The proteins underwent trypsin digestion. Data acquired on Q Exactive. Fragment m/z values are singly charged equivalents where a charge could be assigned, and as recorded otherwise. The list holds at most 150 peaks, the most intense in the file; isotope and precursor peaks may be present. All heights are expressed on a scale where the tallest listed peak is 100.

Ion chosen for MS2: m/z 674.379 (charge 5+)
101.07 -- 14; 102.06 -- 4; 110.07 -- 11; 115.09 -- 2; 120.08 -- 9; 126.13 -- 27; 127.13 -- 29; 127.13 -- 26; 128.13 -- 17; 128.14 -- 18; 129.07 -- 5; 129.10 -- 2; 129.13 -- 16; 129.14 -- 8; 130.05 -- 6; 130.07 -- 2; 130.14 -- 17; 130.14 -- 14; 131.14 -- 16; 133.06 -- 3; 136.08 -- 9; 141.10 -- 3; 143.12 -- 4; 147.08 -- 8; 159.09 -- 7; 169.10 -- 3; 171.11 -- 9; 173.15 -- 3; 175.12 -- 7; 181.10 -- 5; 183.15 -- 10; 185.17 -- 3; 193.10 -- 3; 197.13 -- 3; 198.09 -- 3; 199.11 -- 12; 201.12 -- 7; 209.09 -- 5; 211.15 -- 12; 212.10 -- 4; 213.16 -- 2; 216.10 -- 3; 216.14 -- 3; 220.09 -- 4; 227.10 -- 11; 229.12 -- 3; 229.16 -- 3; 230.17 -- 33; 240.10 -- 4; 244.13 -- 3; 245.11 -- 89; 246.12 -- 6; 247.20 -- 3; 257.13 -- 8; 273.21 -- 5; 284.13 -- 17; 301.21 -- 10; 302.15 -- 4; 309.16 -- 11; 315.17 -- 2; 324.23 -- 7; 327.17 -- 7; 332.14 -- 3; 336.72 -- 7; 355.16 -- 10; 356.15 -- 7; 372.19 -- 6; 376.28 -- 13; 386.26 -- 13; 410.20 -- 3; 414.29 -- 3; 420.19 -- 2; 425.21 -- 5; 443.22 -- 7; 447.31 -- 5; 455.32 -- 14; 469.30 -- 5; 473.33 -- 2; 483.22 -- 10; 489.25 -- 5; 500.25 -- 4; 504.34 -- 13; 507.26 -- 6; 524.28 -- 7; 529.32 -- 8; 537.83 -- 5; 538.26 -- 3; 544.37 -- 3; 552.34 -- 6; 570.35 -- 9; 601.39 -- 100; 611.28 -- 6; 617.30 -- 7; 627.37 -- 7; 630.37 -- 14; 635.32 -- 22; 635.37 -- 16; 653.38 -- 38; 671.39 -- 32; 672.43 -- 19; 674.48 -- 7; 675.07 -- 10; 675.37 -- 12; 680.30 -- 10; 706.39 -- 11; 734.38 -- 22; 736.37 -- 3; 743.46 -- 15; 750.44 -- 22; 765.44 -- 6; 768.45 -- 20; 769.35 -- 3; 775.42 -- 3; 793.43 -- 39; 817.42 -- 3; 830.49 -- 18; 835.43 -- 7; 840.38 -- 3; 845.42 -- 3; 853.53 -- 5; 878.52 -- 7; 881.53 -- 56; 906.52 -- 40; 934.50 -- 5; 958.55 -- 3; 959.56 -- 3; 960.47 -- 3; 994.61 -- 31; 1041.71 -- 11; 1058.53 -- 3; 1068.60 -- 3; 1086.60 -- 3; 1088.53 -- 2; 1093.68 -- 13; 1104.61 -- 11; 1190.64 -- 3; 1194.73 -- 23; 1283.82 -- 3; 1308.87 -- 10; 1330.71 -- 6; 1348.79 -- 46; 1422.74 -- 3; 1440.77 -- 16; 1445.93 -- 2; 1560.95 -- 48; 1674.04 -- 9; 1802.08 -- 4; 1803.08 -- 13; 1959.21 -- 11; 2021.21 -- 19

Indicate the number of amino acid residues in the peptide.
Number of residues: 30.

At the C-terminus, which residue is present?
Q, that is, glutamine.

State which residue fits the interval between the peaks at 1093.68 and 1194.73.
Observed difference: 101.05. Matching residue: threonine (T). Residue mass: 101.05.

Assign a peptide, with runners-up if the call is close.
(+229.16)-APATTPLLVTPPGGPTQVPEGAQQSAAPK(+229.16)Q, 99%

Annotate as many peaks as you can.
mz,ion
101.07,imm(Q)
102.06,imm(E)
126.13,reporter ion
127.13,reporter ion
127.13,reporter ion
128.13,reporter ion
128.14,reporter ion
129.07,y1-H2O
129.13,reporter ion
129.14,reporter ion
130.14,reporter ion
130.14,reporter ion
131.14,reporter ion
147.08,y1
212.10,internal PGG
230.17,tag ion
257.13,internal GAQ
273.21,a1
284.13,internal PEG
301.21,b1
309.16,internal PPGG
324.23,internal PLL
327.17,internal PTQ
336.72,y4++
355.16,internal PEGA
410.20,internal PGGPT
469.30,b3
483.22,internal PEGAQ
504.34,y2
507.26,internal PPGGPT
538.26,internal PGGPTQ
552.34,b4-H2O
570.35,b4
601.39,y3
611.28,internal PEGAQQ
653.38,b5-H2O
671.39,b5
672.43,y4
743.46,y5
750.44,b6-H2O
768.45,b6
830.49,y6
853.53,a7
881.53,b7
958.55,y7
959.56,y7 M+1
994.61,b8
1068.60,y8-H2O
1086.60,y8
1093.68,b9
1194.73,b10
1422.74,y12-H2O
1440.77,y12

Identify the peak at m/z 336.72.
The signal at m/z 336.72 corresponds to y4++, namely the last 4 residues (APKQ), charge 2+.

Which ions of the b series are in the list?
b1, b3, b4, b5, b6, b7, b8, b9 and b10.

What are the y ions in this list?
y1, y2, y3, y4, y5, y6, y7, y8 and y12.